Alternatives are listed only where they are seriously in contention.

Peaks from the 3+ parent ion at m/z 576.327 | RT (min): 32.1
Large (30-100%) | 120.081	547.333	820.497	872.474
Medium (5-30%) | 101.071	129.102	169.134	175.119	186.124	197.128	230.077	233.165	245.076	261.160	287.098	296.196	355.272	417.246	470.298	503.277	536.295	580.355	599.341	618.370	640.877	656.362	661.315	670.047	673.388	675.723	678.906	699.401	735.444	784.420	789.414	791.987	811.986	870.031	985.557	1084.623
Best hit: FLGEPVVLPEIKEEK
Assignment confidence: high
PTMs: none
Elemental formula: C81H131N17O24
Matched intensity: 23%
Backbone bonds with an ion: 5 of 14
Protein: DUF218 domain-containing protein (Amuc_1706, B2UMG8)
Measured neutral mass: 1725.959 Da
Labelled peaks: 872.474 [y7]; 985.557 [y8]; 1084.623 [y9]; 640.877 [y11^2]; 261.160 [b2]; 129.102 [y1-18]; 233.165 [a2]; 120.081 [immonium F]

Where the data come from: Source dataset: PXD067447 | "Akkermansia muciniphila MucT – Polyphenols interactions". Taxonomy: Akkermansia muciniphila ATCC BAA-835. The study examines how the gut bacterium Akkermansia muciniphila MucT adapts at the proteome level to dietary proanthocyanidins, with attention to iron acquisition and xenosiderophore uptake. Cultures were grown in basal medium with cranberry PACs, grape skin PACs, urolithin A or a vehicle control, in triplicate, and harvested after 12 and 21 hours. The sample: strain: MucT (ATCC BAA-835); material: cells; medium: basal medium; treatment: vehicle control; time: 12 h. Proteolytic enzyme: trypsin. Fragment spectra were generated by HCD and measured on Orbitrap Exploris 480.